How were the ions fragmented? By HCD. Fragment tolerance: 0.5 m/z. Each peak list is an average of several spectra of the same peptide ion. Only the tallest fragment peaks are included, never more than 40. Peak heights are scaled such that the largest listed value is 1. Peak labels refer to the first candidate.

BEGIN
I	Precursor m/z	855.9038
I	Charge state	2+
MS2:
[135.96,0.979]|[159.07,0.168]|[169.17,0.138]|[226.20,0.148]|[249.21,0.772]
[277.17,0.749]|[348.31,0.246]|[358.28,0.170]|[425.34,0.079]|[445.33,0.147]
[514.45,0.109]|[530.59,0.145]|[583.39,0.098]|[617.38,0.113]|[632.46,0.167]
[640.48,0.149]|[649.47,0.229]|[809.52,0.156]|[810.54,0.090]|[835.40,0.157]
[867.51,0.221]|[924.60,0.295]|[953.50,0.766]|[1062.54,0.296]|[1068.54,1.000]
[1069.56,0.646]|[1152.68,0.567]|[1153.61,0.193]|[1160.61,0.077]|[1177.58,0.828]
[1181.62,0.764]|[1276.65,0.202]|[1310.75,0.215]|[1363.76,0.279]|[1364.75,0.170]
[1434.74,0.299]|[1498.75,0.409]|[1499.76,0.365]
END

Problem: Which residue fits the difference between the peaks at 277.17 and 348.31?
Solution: The gap comes to 71.14. The residue that fits is alanine (A), residue mass 71.04.

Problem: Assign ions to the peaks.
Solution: {"135.96": "immonium Y", "249.21": "a2", "277.17": "b2", "348.31": "b3", "649.47": "y5 or b6", "835.40": "b8", "1062.54": "y9 or b10", "1160.61": "y10-NH3", "1177.58": "y10", "1276.65": "y11", "1363.76": "y12", "1364.75": "y12 iso1", "1434.74": "y13"}

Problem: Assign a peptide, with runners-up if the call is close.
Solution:
1. LYASVDADINQC(+57.02)VDK: firm, 99%